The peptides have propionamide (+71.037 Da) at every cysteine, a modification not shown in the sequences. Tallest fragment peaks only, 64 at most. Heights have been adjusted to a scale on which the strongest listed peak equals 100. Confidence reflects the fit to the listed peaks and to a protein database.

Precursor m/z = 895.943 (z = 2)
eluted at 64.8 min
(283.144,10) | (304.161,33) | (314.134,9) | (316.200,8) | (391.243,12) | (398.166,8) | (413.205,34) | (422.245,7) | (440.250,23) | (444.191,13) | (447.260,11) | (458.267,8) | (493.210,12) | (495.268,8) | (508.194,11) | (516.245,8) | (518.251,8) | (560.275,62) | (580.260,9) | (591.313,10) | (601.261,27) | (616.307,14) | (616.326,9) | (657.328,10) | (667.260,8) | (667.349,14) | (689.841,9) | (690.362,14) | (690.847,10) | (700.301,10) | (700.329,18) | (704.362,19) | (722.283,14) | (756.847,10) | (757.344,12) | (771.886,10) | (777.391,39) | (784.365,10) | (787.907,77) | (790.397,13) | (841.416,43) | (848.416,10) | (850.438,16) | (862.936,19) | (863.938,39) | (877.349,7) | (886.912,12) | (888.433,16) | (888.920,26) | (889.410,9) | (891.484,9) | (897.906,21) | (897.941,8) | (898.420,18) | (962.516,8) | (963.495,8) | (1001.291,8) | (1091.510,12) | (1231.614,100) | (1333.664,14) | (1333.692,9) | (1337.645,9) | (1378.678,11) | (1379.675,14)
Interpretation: DTPVFPSSLGEGEIQSK, probability 90%
Modifications: none | Chemical formula: C78H123N19O29 | Matched intensity: 33% | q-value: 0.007 | Protein: GTPase-activating Rap/Ran-GAP domain-like protein 3 (GARNL3, Q5VVW2) | Location: 832-848 | Neutral mass: 1789.871 Da | Stretches of unproven order: D1-T2, S7-G10, E11-K17
Fragment ions: 314.13 (b3); 413.21 (b4); 458.27 (y4-NH3); 560.28 (b5); 616.31 (y12 2+); 657.33 (b6); 689.84 (y13 2+); 787.91 (y15 2+); 790.40 (y7); 1231.61 (y12); 1378.68 (y13); 1379.68 (y13 isotope)

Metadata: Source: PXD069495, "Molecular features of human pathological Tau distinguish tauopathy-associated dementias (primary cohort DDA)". Species of origin: Homo sapiens. Recorded for this sample: material: cerebral cortex; clinical group: chronic traumatic encephalopathy; extract: sarkosyl-insoluble fraction. Protease: trypsin. Mass spectrometer used: timsTOF Pro.